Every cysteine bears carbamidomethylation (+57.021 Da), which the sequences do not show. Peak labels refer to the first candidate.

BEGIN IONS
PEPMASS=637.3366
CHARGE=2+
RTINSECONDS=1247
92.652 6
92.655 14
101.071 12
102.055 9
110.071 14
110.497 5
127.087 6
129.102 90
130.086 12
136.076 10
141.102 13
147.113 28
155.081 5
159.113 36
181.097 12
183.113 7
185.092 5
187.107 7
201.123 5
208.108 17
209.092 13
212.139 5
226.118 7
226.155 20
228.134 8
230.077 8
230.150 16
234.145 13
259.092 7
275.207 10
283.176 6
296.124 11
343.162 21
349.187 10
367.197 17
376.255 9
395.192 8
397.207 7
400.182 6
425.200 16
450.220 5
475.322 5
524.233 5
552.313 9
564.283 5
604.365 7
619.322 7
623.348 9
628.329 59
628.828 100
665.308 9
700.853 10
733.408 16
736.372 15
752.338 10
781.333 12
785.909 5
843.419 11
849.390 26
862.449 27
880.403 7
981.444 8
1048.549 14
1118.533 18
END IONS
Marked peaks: imm E 102.055, y(1)-H2O 129.102, y(1)-NH3 130.086, y(1) 147.113, y(2)-NH3 187.107, b(2) 226.155, b(3) 283.176, b(4)-NH3 395.192, b(5)-NH3 524.233, b(11)++ 564.283, p-H2O++ 628.329, y(7) 733.408, y(8) 862.449
Putative peptide: KPGEETESLVGK
Assignment confidence: 0.90
Not ruled out: none found
Modified residues: none
Formula: C54H92N14O21
Precursor mass error: +2.0 ppm
Protein: Spindlin-1-like (LOC115591190, A0A671UGT7)
Protein positions: 178-189
Observed mass: 1272.659 Da
Stretches of unproven order: K1-P2, T6-G11
Another precursor seems to contribute: LNDVAGPKPTAPSSQSESK [z=3] - b(2) 228.134, y(2) 234.145, b(3) 343.162, y(4) 450.220, y(6) 665.308, y(7) 752.338, y(8) 849.390, y(11) 1118.533

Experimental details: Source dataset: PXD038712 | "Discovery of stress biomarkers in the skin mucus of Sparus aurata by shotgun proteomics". Source species: Sparus aurata. Sample conditions: material: skin mucus; treatment: hypoxia. The protease here was trypsin. What were the spectra measured on? Q Exactive.